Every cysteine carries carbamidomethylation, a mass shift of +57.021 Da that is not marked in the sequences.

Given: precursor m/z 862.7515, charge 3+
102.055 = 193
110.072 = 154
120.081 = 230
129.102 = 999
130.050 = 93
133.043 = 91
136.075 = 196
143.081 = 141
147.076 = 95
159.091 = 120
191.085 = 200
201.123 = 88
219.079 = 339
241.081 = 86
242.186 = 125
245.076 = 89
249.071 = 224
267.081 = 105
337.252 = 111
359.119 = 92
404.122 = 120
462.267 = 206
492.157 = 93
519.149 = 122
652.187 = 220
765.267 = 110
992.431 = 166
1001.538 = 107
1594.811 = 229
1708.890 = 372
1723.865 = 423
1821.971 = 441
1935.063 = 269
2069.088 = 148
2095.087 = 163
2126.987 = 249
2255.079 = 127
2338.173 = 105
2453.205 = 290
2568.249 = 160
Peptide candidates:
1) SMIKGDTSGDYKKALLLLCGGEDD, 90%
Modified residues: only the fixed ones
Calculated mass: 2585.2353 Da
Backbone bonds with an ion: 10 of 23
Protein match: Annexin A5 (Anxa5, P48036)
Residues: 296-319
Protein's organism: Mus musculus
Order taken from the database: S1-M2, G5-D10, Y11-L16, G20-E22
Ions assigned:
102.055 = 193 "imm. E"
110.072 = 154 "?"
120.081 = 230 "?"
129.102 = 999 "?"
130.050 = 93 "?"
133.043 = 91 "imm. C(cam)"
136.075 = 196 "imm. Y"
143.081 = 141 "?"
147.076 = 95 "?"
159.091 = 120 "?"
191.085 = 200 "a2+"
201.123 = 88 "?"
219.079 = 339 "b2+"
241.081 = 86 "?"
242.186 = 125 "internal-IK"
245.076 = 89 "internal-ED"
249.071 = 224 "y2+"
267.081 = 105 "?"
337.252 = 111 "?"
359.119 = 92 "internal-GGED"
404.122 = 120 "internal-CGGE"
462.267 = 206 "?"
492.157 = 93 "y5+"
519.149 = 122 "?"
652.187 = 220 "y6+"
765.267 = 110 "y7+"
992.431 = 166 "b10+"
1001.538 = 107 "?"
1594.811 = 229 "y14+"
1708.890 = 372 "b16+"
1723.865 = 423 "?"
1821.971 = 441 "b17+"
1935.063 = 269 "b18+"
2069.088 = 148 "?"
2095.087 = 163 "b19+"
2126.987 = 249 "y20+"
2255.079 = 127 "y21+"
2338.173 = 105 "b22+"
2453.205 = 290 "b23+"
2568.249 = 160 "?"

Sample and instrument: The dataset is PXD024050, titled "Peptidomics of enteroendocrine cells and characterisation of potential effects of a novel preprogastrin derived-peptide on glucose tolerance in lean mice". The sample analysed here came from Mus musculus. The analysis was done without digesting the sample with a protease. MS/MS acquired on Q Exactive.